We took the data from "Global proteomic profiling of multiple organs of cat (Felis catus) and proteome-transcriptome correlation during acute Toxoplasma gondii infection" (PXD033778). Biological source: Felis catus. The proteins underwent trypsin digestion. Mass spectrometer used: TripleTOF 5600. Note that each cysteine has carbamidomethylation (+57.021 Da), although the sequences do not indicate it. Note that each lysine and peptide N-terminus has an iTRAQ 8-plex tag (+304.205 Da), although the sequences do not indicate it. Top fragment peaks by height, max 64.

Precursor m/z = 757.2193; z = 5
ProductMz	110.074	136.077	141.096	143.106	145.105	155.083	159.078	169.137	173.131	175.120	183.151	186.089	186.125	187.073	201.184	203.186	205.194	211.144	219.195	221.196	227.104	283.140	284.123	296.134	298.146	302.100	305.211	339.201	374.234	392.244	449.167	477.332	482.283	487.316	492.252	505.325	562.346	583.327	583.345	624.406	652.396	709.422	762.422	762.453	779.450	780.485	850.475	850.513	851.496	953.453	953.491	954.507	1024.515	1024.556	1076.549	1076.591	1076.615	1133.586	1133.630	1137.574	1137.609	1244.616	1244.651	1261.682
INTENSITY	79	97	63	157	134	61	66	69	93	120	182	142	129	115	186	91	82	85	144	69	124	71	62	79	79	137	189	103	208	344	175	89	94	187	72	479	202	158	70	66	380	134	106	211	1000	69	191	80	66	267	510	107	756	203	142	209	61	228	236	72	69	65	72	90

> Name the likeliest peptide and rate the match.
1. SIFGEDALANVSIEKPIQQGPEAPVTGHIR, probability 99%

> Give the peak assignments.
{"y1": 175.120, "y4": 482.283, "y5": 583.327, "y7": 779.450, "y8": 850.475, "y10": 1076.591, "y11": 1133.586, "y12": 1261.682, "b1": 392.244, "b2": 505.325, "b3": 652.396, "b4": 709.422, "b6": 953.491, "b7": 1024.515, "b8": 1137.609, "y7-17": 762.422, "y12-17": 1244.651, "b2-18": 487.316, "a2": 477.332, "a3": 624.406, "internal TG": 159.078, "internal AN": 186.089, "internal GE": 187.073, "internal PI": 211.144, "internal PE": 227.104, "internal QGP": 283.140, "internal GPE": 284.123, "internal TGH": 296.134, "internal GED": 302.100, "internal PIQ": 339.201, "internal FGED": 449.167, "internal PVTGH": 492.252, "internal EK": 562.346, "imm H": 110.074, "cleaved tag": 305.211}

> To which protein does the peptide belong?
Coatomer subunit beta (COPB1, A0ABI7YNT6), residues 899 to 928.